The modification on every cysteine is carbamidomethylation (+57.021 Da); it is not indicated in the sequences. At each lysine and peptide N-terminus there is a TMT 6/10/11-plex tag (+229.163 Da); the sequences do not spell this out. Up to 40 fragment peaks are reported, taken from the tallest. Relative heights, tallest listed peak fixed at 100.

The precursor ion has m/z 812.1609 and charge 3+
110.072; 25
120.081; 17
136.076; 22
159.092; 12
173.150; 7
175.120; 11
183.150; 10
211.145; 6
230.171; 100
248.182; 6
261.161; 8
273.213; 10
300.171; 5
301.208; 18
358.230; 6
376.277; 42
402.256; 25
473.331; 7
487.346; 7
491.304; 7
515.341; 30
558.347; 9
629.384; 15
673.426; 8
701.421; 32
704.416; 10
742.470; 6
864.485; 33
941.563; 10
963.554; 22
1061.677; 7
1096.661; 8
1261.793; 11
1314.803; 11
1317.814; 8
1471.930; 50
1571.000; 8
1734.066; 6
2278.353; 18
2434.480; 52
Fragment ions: [(376.277, "y1 +K"), (491.304, "y2 +D"), (704.416, "y4 +NV"), (1061.677, "y5 +K"), (1261.793, "y7 +SL"), (1471.930, "y9 +PL"), (1571.000, "y10 +V"), (1734.066, "y11 +Y"), (301.208, "b1 +A"), (402.256, "b2 +T"), (515.341, "b3 +L"), (701.421, "b4 +W"), (864.485, "b5 +Y"), (963.554, "b6 +V"), (273.213, "a1"), (487.346, "a3"), (673.426, "a4"), (2434.480, "p"), (183.150, "int(PL-CO)"), (211.145, "int(PL)"), (300.171, "int(LW)"), (136.076, "Imm-Y"), (159.092, "Imm-W"), (230.171, "tag ion")]
Best candidate: ATLWYVPLSLKNVDK (confidence 99%)
PTMs: only the fixed ones
Calculated mass: 2433.4604 Da
Precursor mass error: +0.2 ppm
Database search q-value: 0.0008
Observed mass: 2433.461 Da
Residues whose order the peaks leave open: P7-L8, S9-L10, N12-V13

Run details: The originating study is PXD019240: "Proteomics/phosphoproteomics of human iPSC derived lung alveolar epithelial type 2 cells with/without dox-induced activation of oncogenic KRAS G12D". Sample: Homo sapiens. Experimental condition: strain: iPSC line with NKX2-1 GFP and SFTPC tdTomato reporters; material: iPSC-derived alveolar epithelial type 2 cells; genotype: doxycycline-inducible KRAS G12D in AAVS1; extract: whole proteome; tmt mix: doxycycline vs vehicle. Proteolysis: trypsin. Data acquired on Q Exactive HF-X. Peaks come from MaxQuant's processed lists, in which most multiply charged fragments are given as 1+.